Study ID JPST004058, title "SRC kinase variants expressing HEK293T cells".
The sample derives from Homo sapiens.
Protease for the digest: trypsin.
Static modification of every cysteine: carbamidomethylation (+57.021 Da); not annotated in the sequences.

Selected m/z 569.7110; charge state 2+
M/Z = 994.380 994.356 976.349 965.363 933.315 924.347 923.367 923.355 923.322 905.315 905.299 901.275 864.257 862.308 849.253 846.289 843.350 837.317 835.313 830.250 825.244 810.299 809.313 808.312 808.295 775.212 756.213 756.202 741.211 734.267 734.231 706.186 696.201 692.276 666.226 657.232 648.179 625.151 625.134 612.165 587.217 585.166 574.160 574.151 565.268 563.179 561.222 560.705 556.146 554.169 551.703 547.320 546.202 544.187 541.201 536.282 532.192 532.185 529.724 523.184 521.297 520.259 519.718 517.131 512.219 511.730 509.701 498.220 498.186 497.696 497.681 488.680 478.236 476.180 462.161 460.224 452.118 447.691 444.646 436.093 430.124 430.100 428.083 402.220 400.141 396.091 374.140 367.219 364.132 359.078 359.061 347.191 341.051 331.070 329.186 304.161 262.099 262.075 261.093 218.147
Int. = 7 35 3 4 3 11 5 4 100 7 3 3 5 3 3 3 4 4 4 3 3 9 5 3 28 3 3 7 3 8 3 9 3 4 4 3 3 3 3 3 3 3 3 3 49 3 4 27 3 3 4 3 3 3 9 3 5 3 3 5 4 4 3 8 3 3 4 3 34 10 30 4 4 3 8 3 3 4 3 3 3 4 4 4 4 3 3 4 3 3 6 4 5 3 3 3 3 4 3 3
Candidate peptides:
#1 GSADY(+79.97)SMEAK: 99%
Mass error: +2.2 ppm; Explained intensity: 57%; Protein match: Transducin-like enhancer protein 3 (TLE3, Q04726); Taxon: Homo sapiens; Measured neutral mass: 1137.407 Da; Residues the ladder does not order: A9-K10
Interpreted peaks:
| m/z | ion |
|---|---|
| 923.322 | y7 |
| 565.268 | y5 |
| 994.356 | y8 |
| 498.186 | y8^2 M+1 |
| 497.681 | y8^2 |
| 808.295 | y6 |
| 560.705 | prec-H2O^2 |
| 541.201 | y9^2 |
| 462.161 | y7^2 |
| 517.131 | internal SADY(+79.97) |
| 905.315 | y7-H2O |
| 359.061 | internal DY(+79.97) |
| 532.192 | y9-H2O^2 |
| 478.236 | y4 |
| 430.100 | internal ADY(+79.97) |
| 488.680 | y8-H2O^2 |
| 347.191 | y3 |
| 218.147 | y2 |
| 556.146 | b5-H2O |
| 976.349 | y8-H2O |
| 574.151 | b5 |
| 329.186 | y3-H2O |
| 331.070 | internal Y(+79.97)S |
| 460.224 | y4-H2O |